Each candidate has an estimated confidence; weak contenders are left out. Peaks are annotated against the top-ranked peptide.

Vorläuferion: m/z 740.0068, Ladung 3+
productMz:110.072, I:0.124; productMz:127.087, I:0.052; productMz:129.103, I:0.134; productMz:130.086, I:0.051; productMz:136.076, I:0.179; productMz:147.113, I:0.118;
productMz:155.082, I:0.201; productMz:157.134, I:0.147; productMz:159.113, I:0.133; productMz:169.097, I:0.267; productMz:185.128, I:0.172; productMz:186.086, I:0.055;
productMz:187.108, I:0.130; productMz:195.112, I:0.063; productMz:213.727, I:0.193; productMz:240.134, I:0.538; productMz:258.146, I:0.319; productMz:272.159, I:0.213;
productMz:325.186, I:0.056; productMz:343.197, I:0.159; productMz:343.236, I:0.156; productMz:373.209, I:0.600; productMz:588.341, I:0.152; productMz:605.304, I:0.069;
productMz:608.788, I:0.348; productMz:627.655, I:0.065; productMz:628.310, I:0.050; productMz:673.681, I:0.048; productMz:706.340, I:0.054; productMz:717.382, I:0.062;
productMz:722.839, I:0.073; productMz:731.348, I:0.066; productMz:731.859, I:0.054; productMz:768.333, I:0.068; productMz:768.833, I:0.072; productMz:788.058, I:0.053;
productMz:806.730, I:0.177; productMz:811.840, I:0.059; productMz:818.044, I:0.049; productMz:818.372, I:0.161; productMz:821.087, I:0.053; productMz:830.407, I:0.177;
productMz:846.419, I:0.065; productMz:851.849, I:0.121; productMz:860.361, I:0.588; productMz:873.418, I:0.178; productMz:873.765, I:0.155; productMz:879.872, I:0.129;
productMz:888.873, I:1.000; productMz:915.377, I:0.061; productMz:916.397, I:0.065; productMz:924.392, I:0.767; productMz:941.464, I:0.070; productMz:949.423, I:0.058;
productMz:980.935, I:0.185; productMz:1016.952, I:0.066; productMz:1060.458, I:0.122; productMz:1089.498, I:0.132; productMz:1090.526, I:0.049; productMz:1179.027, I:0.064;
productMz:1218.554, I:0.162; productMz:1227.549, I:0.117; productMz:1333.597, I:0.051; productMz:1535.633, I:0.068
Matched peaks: 147.113 y1 | 373.209 y3 | 588.341 y5 | 717.382 y6 | 846.419 y7 | 1089.498 y9 | 1218.554 y10 | 1333.597 y11 | 1535.633 y13 | 768.333 y13++ | 811.840 y14++ | 860.361 y15++ | 888.873 y16++ | 924.392 y17++ | 980.935 y18++ | 187.108 b2 | 258.146 b3 | 129.103 y1-H2O | 130.086 y1-NH3 | 851.849 y15-NH3++ | 879.872 y16-H2O++ | 915.377 y17-H2O++ | 169.097 b2-H2O | 240.134 b3-H2O | 159.113 a2 | 127.087 int. GP-CO | 155.082 int. GP | 157.134 int. AL-CO | 185.128 int. AL | 272.159 int. SAL | 343.197 int. SALA | 768.833 y13++ isotope
Peptide call: VSALAGPSSDDENEEESKPEK [99%]
Modified residues: none
Calculated mass: 2216.9921 Da
Bonds covered: 15 of 20
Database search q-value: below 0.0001
Protein match: E3 ubiquitin-protein ligase HECTD1 (Hectd1, Q69ZR2)
Protein positions: 625-645

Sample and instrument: This sample is of Mus musculus origin. Sample details: strain: C57BL/10J; extract: SDS lysate, MED FASP LysC and trypsin digest. Proteins were digested with trypsin. Which instrument and fragmentation? Q Exactive HF and HCD.